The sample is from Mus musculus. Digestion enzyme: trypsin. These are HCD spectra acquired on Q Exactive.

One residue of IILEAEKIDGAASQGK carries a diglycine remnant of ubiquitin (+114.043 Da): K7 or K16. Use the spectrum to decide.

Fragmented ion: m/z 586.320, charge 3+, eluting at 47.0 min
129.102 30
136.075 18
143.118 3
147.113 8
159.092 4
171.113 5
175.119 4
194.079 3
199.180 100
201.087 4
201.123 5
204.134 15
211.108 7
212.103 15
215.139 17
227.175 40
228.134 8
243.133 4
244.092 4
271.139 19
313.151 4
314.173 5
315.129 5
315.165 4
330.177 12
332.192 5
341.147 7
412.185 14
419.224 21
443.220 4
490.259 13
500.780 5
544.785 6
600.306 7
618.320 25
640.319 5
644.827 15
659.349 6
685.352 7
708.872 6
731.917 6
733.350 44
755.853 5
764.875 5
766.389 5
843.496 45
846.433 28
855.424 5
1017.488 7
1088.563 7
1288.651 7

site: K7 | peptide: IILEAEK[GG]IDGAASQGK. When tested against y7 at 618.320, y8 at 733.350 and y9 at 846.433, the placement at K7 holds and the placement at K16 does not.

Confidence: very high, 99%
Ion assignments: 147.113 (y1), 204.134 (y2), 332.192 (y3), 419.224 (y4), 490.259 (y5), 618.320 (y7), 733.350 (y8), 846.433 (y9), 1088.563 (y10), 544.785 (y10++), 1288.651 (y12), 644.827 (y12++), 227.175 (b2), 129.102 (y1-H2O), 315.165 (y3-NH3), 600.306 (y7-H2O), 199.180 (a2), 201.087 (internal-EA), 215.139 (internal-LE-CO), 243.133 (internal-LE), 244.092 (internal-DGA), 315.129 (internal-DGAA), 443.220 (internal-AEK[GG])